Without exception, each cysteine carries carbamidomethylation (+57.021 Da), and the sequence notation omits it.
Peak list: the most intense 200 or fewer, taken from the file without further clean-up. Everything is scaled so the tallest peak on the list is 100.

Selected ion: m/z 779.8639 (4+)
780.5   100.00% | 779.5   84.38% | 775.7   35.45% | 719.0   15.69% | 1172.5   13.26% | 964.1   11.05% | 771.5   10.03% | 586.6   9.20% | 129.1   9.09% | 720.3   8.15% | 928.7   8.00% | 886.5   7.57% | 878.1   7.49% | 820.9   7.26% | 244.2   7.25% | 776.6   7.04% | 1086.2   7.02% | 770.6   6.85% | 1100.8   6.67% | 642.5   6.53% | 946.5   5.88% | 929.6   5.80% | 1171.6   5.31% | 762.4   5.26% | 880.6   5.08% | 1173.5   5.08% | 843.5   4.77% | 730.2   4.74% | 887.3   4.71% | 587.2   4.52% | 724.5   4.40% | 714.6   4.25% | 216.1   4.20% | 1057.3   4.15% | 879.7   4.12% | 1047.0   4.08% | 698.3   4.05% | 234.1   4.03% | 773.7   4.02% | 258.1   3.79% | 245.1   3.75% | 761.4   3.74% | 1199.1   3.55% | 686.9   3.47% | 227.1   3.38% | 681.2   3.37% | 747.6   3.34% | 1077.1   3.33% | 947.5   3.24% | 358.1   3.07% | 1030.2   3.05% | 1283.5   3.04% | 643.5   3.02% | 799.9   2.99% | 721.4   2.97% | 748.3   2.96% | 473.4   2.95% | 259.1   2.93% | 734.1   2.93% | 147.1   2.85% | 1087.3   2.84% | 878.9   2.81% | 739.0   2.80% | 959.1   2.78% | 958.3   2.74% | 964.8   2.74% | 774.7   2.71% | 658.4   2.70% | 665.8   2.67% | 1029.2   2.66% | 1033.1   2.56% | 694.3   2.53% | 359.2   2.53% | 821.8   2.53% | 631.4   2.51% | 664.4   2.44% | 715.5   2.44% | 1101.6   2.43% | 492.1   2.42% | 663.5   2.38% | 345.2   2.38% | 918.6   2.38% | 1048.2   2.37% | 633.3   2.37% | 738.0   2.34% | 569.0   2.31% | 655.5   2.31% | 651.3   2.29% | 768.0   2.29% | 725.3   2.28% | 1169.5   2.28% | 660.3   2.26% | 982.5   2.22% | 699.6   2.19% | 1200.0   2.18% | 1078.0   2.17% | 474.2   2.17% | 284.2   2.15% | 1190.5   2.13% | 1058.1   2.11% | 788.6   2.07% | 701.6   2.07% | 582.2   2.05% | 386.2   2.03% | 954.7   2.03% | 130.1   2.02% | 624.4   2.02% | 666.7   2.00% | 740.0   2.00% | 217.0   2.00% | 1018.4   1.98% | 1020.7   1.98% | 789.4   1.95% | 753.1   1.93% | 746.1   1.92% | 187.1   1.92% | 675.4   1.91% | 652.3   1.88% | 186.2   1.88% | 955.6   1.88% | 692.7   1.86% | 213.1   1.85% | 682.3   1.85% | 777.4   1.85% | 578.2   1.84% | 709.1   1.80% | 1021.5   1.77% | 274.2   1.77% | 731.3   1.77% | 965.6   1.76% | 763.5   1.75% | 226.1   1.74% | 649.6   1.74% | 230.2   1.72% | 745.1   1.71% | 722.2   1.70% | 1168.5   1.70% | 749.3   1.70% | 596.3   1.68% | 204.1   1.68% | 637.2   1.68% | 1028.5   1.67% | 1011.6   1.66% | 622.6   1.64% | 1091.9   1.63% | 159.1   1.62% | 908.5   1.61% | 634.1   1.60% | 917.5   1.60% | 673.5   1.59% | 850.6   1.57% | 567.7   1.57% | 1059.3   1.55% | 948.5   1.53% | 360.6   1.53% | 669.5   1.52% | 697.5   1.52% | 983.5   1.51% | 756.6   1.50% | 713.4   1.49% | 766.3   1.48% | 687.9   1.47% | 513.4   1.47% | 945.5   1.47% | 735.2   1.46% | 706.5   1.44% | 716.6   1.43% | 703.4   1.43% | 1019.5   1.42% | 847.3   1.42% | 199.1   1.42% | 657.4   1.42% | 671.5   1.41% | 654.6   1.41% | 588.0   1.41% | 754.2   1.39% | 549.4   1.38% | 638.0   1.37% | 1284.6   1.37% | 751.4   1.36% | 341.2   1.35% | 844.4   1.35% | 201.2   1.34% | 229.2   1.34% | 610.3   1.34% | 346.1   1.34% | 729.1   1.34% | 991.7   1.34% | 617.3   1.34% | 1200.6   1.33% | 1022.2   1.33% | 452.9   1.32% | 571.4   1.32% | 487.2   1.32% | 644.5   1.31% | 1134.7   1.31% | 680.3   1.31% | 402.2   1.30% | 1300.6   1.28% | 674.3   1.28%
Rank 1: EDSKEAEKSGEATDGARPQALPEPMQ(+0.98)ESK
Estimated probability: 0.95
Modified residues: deamidation on Q26; Monoisotopic mass: 3115.4252 Da; Error: +0.4 ppm; Cleavages seen: 13 of 28; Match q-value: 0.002; Protein match: Chromogranin-A (CHGA, P10645); Species: Homo sapiens; Residues the ladder does not order: E1-K4, E5-A6, E7-K8, G10-E11, G15-A20, P22-E23, P24-E27
Annotation: y1-H2O 129.1, y1 147.1, y2-H2O 216.1, b2-H2O 227.1, y2 234.1, b6 660.3, b20+++ 686.9, b21+++ 724.5, y21+++ 734.1, b7-H2O or y22-NH3+++ 771.5, p-H2O++++ 775.7, b23+++ 799.9, y15++ 820.9, y16++ 878.1, y25+++ 886.5, b8 917.5, y17++ 928.7, y8 946.5, y8 iso1 947.5, y18++ 964.1, y20++ 1057.3, b21-H2O++ 1077.1, b21++ 1086.2, y21++ 1100.8, b11-H2O 1172.5, b11 1190.5, b23++ 1199.1

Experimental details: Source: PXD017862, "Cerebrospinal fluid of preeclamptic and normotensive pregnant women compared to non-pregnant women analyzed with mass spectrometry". The sample originates from Homo sapiens. Experimental condition: material: cerebrospinal fluid; clinical group: non-pregnant. Proteins were cut into peptides with trypsin. Instrument and fragmentation method: Orbitrap Fusion Lumos, HCD. The fragment scans are low resolution (about ±0.5 m/z).